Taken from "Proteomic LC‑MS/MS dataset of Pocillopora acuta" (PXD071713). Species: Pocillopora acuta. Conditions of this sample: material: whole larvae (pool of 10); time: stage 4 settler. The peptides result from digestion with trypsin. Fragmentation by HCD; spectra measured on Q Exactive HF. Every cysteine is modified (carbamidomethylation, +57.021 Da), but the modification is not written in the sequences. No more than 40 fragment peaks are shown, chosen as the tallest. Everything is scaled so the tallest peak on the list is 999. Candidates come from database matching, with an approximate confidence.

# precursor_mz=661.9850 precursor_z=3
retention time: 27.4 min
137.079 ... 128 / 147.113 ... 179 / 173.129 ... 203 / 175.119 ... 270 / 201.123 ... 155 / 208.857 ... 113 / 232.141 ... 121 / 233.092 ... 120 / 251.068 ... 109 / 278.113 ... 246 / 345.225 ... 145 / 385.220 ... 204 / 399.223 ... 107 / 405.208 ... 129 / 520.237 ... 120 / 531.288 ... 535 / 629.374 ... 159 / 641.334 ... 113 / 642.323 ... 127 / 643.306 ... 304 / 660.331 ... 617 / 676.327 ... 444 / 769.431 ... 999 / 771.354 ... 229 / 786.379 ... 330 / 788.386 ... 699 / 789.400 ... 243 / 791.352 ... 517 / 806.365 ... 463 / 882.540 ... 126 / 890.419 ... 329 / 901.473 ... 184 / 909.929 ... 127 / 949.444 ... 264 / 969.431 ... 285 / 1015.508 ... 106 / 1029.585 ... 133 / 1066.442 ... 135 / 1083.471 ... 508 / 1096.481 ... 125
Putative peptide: KGDINDYYNIQEGELGR
Posterior probability: 99%
Next best: nothing close
PTMs: none | Elemental formula: C85H130N24O31 | Theoretical neutral mass: 1982.9334 Da | Error: -0.1 ppm | Share of listed intensity explained: 45% | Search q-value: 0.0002 | Neutral mass: 1982.933 Da | Residues whose order the peaks leave open: K1-D6, G13-E14
Peak identities:
| m/z | ion |
|---|---|
| 175.119 | y1 |
| 232.141 | y2 |
| 345.225 | y3 |
| 531.288 | y5 |
| 660.331 | y6 |
| 788.386 | y7 |
| 901.473 | y8 |
| 1015.508 | y9 |
| 643.306 | b6 |
| 806.365 | b7 |
| 969.431 | b8 |
| 1083.471 | b9 |
| 642.323 | y6-H2O |
| 1066.442 | b9-NH3 |
| 278.113 | internal-YN |